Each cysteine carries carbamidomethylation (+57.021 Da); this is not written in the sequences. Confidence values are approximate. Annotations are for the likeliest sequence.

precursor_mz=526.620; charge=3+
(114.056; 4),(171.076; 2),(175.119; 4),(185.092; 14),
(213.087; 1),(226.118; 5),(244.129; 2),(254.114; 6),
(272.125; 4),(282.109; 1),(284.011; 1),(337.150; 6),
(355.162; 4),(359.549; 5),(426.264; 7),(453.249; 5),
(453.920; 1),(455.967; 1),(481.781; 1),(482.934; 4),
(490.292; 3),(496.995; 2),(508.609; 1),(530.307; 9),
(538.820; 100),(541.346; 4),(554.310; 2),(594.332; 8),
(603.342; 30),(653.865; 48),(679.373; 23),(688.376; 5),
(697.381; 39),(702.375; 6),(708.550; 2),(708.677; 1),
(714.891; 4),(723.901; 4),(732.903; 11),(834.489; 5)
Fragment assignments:
ion	m/z
y1 +R	175.12
y5	541.35
y8++ +GPR	426.26
y9++ +Q	490.29
y10++ +P	538.82
y11++ +E	603.34
y12++ +T	653.87
y13++ +S	697.38
y14++ +A	732.90
b1 +[Acetyl]-A	114.06
b2 +A	185.09
b3 +S	272.13
b14++	702.38
y8-NH3	834.49
y9-NH3++	481.78
y10-NH3++	530.31
y11-H2O++	594.33
y13-H2O++	688.38
y14-H2O++	723.90
b3-H2O	254.11
b4-H2O	355.16
a3	244.13
PQ internal	226.12
What it could be:
1) [Acetyl]-AASTEPQGPRPVLGR [99%]
Mods: acetylation on the N-terminus | Monoisotopic mass: 1576.8322 Da | Matched intensity: 84% | Cleavages seen: 9 of 14 | Order taken from the database: G8-R10, P11-G14

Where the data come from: Derived from Homo sapiens. How were the ions fragmented? By HCD.